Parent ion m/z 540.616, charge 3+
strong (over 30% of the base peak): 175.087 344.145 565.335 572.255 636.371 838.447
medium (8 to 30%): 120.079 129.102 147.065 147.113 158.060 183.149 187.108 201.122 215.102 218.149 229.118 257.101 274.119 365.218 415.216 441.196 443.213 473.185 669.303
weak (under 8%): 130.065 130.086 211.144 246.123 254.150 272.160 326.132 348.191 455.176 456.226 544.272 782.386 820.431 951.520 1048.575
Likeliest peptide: VEDVEPIW[Oxidation]ASLFAK [0.90]
Mods: oxidation on W8; Intensity explained: 79%; Bond coverage: 11 of 13; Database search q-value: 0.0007; Species: Sordaria macrospora
Peak identities:
* 120.08 = F immonium
* 129.10 = y1-H2O
* 130.09 = y1-NH3
* 147.11 = y1
* 183.15 = int(PI-CO)
* 187.11 = int(DV-CO)
* 201.12 = a2
* 211.14 = int(PI)
* 215.10 = int(DV)
* 218.15 = y2
* 229.12 = b2
* 246.12 = int(W[Oxidation]A-CO)
* 254.15 = int(ASL-H2O)
* 272.16 = int(ASL)
* 274.12 = int(W[Oxidation]A)
* 326.13 = b3-H2O
* 344.15 = b3
* 348.19 = y3-NH3
* 365.22 = y3
* 415.22 = a4
* 441.20 = int(DVEP)
* 443.21 = b4
* 473.19 = int(EDVE)
* 565.34 = y5
* 572.26 = b5
* 636.37 = y6
* 669.30 = b6
* 782.39 = b7
* 820.43 = y7-H2O
* 838.45 = y7
* 951.52 = y8
* 1048.58 = y9

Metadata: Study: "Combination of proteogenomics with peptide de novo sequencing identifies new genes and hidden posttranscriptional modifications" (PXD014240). The sample was prepared from Sordaria macrospora. Recorded for this sample: strain: R19027 (wild type); genotype: wild type; genome: PRJNA391581; material: mycelium; time: 7 days; medium: BMM liquid medium; method: trypsin digestion, pH 8. The digest was prepared with trypsin.